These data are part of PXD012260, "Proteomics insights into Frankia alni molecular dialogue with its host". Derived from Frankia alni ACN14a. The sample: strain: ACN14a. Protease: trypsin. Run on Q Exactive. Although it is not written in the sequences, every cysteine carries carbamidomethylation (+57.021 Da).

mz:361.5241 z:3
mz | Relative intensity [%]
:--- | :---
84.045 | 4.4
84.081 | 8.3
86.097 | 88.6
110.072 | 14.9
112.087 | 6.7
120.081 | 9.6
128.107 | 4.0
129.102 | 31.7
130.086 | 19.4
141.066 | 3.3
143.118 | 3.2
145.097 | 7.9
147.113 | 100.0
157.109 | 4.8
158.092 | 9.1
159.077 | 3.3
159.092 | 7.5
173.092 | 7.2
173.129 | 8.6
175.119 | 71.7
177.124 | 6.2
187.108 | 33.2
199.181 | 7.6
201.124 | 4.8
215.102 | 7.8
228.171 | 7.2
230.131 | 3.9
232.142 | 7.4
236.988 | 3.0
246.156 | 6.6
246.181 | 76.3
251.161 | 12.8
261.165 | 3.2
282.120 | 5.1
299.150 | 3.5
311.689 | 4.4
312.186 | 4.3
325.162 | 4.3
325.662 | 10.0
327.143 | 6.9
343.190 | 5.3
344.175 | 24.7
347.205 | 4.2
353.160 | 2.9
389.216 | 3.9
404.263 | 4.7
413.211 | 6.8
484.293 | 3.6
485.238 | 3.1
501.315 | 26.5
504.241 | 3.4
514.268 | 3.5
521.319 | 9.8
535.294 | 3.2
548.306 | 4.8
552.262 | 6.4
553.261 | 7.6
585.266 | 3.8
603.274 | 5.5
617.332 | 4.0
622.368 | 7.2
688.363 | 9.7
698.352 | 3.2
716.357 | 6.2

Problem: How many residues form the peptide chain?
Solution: The peptide is 10 residues long.

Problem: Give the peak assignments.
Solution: 175.119 is y1 | 389.216 is y3 | 504.241 is y4 | 617.332 is y5 | 688.363 is y6 | 413.211 is y7^2+ | 485.238 is y9^2+ | 201.124 is b2 | 157.109 is y1-H2O | 158.092 is y1-NH3 | 173.129 is a2 | 282.120 is internal SGH | 353.160 is internal SGHA | 86.097 is imm(L/I) | 110.072 is imm(H) | 112.087 is imm(R-NH3)

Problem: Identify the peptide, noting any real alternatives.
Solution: LSGHAIDVDR 0.99

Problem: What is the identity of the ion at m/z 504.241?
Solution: The annotation at m/z 504.241 is y4, which stands for the last 4 residues (DVDR), charge 1+.

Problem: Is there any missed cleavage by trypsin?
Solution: No site was missed.

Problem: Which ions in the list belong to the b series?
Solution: b2.